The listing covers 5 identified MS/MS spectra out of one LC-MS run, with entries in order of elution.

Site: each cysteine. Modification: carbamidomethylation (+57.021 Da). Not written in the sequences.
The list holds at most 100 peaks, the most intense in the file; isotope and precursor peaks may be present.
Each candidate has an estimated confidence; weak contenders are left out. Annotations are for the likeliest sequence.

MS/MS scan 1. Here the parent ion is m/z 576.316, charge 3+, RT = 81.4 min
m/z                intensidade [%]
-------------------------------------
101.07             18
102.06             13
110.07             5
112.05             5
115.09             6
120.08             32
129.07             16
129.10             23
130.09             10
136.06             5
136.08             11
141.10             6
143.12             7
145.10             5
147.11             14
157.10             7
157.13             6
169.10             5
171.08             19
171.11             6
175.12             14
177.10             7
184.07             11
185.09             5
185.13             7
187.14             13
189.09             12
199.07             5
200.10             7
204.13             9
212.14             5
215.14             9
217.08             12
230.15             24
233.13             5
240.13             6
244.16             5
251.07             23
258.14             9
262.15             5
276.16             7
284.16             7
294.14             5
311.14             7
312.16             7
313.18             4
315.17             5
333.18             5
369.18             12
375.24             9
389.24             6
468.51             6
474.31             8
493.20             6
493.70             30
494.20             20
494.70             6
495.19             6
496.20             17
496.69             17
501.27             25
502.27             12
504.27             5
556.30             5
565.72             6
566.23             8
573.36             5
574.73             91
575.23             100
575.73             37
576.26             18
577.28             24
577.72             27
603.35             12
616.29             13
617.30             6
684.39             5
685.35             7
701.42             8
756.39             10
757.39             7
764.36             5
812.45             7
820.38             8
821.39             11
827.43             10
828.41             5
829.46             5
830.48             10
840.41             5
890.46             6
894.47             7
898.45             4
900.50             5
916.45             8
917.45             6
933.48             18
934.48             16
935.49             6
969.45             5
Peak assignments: Imm-Q 101.07, Imm-E 102.06, y1-H2O 129.10, y1-NH3 130.09, y1 147.11, y2-H2O 258.14, y2 276.16, y3 389.24, b5 556.30, y5 573.36, y6-NH3 684.39, b6 685.35, y6 701.42, b7 756.39, b7 iso1 757.39, y7-NH3 812.45, b8 827.43, b9 898.45, y8 900.50
Candidate: KVEQAEAAAQQALIEK
ID confidence: 0.90
Matched intensity: 15%
Bond coverage: 10 of 15
Neutral mass: 1725.926 Da

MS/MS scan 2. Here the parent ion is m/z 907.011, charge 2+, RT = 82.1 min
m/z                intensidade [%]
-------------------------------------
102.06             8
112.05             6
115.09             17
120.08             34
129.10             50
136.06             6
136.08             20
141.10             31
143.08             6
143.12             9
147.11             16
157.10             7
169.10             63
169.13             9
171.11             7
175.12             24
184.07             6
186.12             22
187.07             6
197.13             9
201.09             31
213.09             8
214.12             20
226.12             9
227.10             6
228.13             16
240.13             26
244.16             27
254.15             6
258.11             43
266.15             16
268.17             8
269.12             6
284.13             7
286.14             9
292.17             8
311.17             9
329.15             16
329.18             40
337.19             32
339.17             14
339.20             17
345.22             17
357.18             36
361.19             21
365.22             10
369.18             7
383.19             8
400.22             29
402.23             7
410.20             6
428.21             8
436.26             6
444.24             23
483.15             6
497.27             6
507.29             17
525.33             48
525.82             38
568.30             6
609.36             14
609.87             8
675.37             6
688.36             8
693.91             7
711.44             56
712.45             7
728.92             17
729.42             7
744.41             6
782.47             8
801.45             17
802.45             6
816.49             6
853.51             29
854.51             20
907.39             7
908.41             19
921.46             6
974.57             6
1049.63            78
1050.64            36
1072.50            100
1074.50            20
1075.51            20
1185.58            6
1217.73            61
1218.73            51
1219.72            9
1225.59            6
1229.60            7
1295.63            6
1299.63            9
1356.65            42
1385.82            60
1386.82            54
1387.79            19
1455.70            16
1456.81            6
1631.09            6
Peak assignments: Imm-E 102.06, y1-H2O 129.10, y1 147.11, b2 201.09, internal GVA 228.13, internal APA 240.13, y2 244.16, b3 258.11, internal PAP 266.15, internal VAP 268.17, internal EGV 286.14, a4 329.18, internal APAP 337.19, b4-H2O 339.17, internal VAPA 339.20, b4 357.18, internal PAPV 365.22, a5 400.22, y4 402.23, b5-H2O 410.20, b5 428.21, internal PAPVA 436.26, internal PAPVAA 507.29, y11++ 525.33, y11++ iso1 525.82, y13++ 609.36, y13++ iso1 609.87, y7 711.44, y7 iso1 712.45, y16++ 728.92, y16++ iso1 729.42, y8 782.47, y9 853.51, y9 iso1 854.51, y11 1049.63, y11 iso1 1050.64, y13 1217.73, y13 iso1 1218.73, y15 1385.82, y15 iso1 1386.82
Candidate: AEGVAPAPAPVAAPLVSAPK
ID confidence: 0.99
Matched intensity: 56%
Bond coverage: 12 of 19
Neutral mass: 1812.007 Da

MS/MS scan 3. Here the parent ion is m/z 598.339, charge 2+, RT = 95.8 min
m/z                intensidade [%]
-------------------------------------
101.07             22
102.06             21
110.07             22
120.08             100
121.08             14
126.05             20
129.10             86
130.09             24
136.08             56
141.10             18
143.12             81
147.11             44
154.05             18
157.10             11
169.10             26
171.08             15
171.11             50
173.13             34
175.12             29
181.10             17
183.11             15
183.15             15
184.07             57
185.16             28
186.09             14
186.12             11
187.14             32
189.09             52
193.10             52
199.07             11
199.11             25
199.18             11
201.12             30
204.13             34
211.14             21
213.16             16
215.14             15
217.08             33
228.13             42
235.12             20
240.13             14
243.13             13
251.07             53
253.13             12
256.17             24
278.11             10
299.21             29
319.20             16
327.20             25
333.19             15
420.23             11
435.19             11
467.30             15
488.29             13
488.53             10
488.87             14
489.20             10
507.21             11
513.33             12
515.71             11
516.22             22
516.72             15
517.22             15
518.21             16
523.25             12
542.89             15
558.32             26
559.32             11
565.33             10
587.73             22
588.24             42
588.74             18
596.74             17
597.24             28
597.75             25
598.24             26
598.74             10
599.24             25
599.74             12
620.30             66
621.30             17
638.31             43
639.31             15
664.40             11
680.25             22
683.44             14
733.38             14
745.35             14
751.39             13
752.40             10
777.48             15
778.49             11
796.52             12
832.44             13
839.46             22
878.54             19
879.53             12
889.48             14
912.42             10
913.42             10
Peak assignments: Imm-F 120.08, Imm-F iso1 121.08, y1-H2O 129.10, y1-NH3 130.09, Imm-Y 136.08, y1 147.11, a2 193.10, y2-NH3 201.12, y3 319.20, y9++ 488.29, y5 565.33, y6 664.40, y7 777.48, y7 iso1 778.49, y8 878.54
Candidate: GYPTLVFVTAK
ID confidence: 0.99
Matched intensity: 22%
Bond coverage: 7 of 10
Neutral mass: 1194.663 Da

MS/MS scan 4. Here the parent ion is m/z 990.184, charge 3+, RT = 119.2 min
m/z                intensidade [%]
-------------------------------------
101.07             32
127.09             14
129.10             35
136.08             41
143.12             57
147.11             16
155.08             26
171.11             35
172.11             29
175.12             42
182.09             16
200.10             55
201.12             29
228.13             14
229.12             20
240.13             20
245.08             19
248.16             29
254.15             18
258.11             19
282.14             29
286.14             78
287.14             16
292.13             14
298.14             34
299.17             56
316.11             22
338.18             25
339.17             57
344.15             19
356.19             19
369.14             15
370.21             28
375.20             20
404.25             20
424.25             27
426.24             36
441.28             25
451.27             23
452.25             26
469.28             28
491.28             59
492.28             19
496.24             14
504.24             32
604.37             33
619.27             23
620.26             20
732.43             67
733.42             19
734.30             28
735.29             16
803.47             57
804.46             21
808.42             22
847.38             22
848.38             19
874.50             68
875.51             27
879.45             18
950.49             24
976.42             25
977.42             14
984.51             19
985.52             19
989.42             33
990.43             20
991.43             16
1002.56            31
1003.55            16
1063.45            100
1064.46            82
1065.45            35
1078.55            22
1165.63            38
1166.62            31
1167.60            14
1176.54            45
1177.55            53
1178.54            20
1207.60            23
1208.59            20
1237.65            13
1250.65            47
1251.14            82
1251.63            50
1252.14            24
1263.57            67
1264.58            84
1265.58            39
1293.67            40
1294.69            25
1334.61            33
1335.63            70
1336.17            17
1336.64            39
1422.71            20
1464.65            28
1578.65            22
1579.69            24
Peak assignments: a1 101.07, y1-H2O 129.10, Imm-Y 136.08, y1 147.11, a2 172.11, b2-H2O 182.09, b2 200.10, internal AVG 228.13, y2 248.16, internal PVG 254.15, internal GEA 258.11, b3-NH3 282.14, internal VGE 286.14, internal VGE iso1 287.14, internal GAY 292.13, internal PAE 298.14, b3 299.17, b4-H2O 338.18, b4-NH3 339.17, b4 356.19, y4 404.25, internal PAEK 426.24, a5 441.28, b5-H2O 451.27, b5-NH3 452.25, b5 469.28, y5 491.28, y5 iso1 492.28, y6 604.37, y8 732.43, y9 803.47, y10 874.50, y10 iso1 875.51, parent-NH3+++ 984.51, y11-NH3 985.52, y11 1002.56, y12 1165.63, y12 iso1 1166.62, y26++ 1250.65, y26++ iso1 1251.14, y26++ iso2 1251.63, y26++ iso3 1252.14, y14 1293.67, y15 1422.71
Candidate: QAVGLPAEKPVGEAAQEGAYQAAGAISGVTK
ID confidence: 0.99
Matched intensity: 48%
Bond coverage: 16 of 30
Neutral mass: 2967.530 Da

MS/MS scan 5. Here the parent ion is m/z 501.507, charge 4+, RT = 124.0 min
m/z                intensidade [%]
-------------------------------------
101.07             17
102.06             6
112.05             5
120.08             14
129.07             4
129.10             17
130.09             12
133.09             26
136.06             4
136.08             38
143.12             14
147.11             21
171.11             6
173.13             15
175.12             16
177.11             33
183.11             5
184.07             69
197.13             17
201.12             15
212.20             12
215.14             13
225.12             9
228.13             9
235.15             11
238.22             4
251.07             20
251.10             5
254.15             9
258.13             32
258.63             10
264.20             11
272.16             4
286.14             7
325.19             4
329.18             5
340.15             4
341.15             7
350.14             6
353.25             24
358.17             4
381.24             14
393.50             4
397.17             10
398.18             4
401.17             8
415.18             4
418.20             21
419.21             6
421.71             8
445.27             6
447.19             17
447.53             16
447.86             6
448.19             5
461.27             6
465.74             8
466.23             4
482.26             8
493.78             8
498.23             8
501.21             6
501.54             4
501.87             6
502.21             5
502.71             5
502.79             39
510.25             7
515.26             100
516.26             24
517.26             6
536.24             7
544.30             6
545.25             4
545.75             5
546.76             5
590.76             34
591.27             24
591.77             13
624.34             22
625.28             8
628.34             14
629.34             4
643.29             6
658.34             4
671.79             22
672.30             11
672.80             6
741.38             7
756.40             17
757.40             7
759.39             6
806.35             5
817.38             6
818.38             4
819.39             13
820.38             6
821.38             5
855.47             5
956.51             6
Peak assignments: Imm-Q 101.07, a1 102.06, Imm-Y 136.08, y1 175.12, a2 215.14, b2-H2O 225.12, internal AVT-H2O 254.15, y5++ 258.13, y5++ iso1 258.63, internal AVT 272.16, internal LDG 286.14, internal LPGG 325.19, internal TVQ 329.18, b3-H2O 340.15, internal PGGE 341.15, internal DYA 350.14, b4-H2O 397.17, b4-H2O iso1 398.18, internal DGID 401.17, b4 415.18, y4 418.20, y4 iso1 419.21, y5-NH3 498.23, b5-H2O 510.25, y5 515.26, y5 iso1 516.26, y5 iso2 517.26, b6-H2O 625.28, y6 628.34, y6 iso1 629.34, b6 643.29, y7 756.40, y7 iso1 757.40, b7 806.35, y8 855.47, y9 956.51
Candidate: ELDGIDYAAVTVQLPGGER
ID confidence: 0.99
Matched intensity: 37%
Bond coverage: 10 of 18
Neutral mass: 2001.999 Da

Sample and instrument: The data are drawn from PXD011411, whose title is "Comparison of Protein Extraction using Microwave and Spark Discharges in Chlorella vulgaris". The sample analysed here came from Chlorella vulgaris. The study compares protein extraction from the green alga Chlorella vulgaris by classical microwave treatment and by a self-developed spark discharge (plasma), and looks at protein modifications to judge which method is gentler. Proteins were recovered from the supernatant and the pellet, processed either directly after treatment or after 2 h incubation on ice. Sample conditions: material: whole cells; treatment: spark discharge; extract: pellet; time: directly processed. Enzyme: trypsin. MS instrument: Q Exactive | fragmentation: HCD.